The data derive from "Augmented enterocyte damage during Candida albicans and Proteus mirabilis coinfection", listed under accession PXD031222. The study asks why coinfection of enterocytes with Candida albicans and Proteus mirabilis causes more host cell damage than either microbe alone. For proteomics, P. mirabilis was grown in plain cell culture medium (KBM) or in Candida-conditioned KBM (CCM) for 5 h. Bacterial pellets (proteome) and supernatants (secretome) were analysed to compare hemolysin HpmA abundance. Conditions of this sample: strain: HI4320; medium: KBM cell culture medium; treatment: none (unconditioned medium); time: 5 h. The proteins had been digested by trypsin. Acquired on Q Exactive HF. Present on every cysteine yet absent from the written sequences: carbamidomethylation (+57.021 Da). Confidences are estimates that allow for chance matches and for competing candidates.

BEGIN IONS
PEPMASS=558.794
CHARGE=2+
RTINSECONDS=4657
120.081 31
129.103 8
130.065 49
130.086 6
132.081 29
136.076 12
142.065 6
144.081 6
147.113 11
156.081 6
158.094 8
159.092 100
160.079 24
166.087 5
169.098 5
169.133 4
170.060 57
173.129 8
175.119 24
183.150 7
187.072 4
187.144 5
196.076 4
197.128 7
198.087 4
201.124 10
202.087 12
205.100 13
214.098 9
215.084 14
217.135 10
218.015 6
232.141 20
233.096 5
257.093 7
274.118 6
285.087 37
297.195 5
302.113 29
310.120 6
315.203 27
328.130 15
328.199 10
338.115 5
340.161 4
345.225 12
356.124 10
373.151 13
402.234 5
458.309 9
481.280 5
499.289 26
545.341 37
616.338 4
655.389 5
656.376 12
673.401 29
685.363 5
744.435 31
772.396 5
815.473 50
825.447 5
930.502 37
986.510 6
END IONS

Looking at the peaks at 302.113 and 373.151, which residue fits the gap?
The step is 71.038; alanine (A) has residue mass 71.037 and matches it.

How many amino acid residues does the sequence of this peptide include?
10 residues long.

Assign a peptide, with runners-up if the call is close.
WDAAQSLLGR - 99%

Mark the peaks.
W immonium	159.092
y8+	815.473
y9+	930.502
y5+	545.341
y7+	744.435
b2+	302.113
y6+	673.401
y1+	175.119
y2+	232.141
b3+	373.151
y3+	345.225
y6-NH3+	656.376
int. SL	201.124
y3-NH3+	328.199
y4+	458.309
y1-NH3+	158.094
int. SL-CO	173.129
a2+	274.118
y6-H2O+	655.389
int. DA	187.072
Probable second peptide in the scan: MTLSWPSPAK [z=2] - y1+ 147.113, b2+ 233.096, y3+ 315.203, y4+ 402.234, y5+ 499.289, y6+ 685.363, y7+ 772.396